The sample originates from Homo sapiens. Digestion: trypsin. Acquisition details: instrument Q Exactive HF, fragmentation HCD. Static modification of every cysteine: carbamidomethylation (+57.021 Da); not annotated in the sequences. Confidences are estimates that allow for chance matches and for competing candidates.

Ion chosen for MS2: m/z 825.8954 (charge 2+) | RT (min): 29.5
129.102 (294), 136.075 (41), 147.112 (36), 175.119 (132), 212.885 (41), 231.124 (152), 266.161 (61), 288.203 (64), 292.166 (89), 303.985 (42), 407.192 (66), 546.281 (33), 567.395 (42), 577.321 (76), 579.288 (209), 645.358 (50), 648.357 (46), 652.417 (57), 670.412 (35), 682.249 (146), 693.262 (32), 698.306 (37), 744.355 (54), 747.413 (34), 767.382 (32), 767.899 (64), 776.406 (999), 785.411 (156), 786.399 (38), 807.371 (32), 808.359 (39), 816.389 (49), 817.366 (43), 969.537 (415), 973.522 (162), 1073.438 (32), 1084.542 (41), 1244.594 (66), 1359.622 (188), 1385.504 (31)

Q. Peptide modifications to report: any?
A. No, none to report.

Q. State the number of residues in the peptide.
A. 13 amino acid residues.

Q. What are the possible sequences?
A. YKDCDPQVVEEIR
Est. probability: 99%
Also possible: none in contention

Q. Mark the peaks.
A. 136.08 [Y immonium]; 175.12 [y1]; 288.20 [y2]; 292.17 [b2]; 407.19 [b3]; 645.36 [y5]; 682.25 [b5]; 744.36 [y12 2+]; 969.54 [y8]; 1244.59 [y10]; 1359.62 [y11]

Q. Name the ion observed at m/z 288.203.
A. The identity of the m/z 288.203 peak is y2: the last 2 residues (IR), charge 1+.

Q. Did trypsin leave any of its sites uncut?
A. The sequence shows 1: after K2.

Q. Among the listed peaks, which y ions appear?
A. y1, y2, y5, y8, y10, y11 and y12.